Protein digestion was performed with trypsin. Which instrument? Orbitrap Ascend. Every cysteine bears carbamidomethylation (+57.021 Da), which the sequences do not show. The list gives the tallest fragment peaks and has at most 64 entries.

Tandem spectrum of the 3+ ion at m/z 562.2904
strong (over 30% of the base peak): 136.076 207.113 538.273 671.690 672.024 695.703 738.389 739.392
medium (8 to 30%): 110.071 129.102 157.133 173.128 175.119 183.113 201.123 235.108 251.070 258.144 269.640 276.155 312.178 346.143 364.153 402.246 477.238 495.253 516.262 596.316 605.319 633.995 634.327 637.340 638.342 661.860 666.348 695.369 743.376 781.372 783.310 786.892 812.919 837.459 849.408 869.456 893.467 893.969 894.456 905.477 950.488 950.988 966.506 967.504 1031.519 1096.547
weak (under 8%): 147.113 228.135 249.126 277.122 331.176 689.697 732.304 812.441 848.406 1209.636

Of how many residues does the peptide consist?
The peptide has 14 residues.

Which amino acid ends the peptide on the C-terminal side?
R, that is, arginine.

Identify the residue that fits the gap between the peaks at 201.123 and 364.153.
Observed difference: 163.030. Matching residue: methionine (M) with dioxidation. Residue mass: 163.030.

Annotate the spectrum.
175.119 y1 +R
312.178 y2 +H
538.273 y4 +PE
269.640 y4++
637.340 y5 +V
738.389 y6 +T
837.459 y7 +V
966.506 y8 +E
201.123 b2 +LS
364.153 b3 +M[+31.9898]
477.238 b4 +I
848.406 b7 +IEE
183.113 b2-H2O
346.143 b3-H2O
173.128 a2
110.071 Imm-H

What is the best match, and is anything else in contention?
LSM[+31.9898]IIEEVTVPEHR (confidence 0.90)

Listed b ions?
b2, b3, b4 and b7.

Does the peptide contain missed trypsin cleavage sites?
There are none.

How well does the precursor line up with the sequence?
m/z (calc) = 562.2907; error = -0.5 ppm.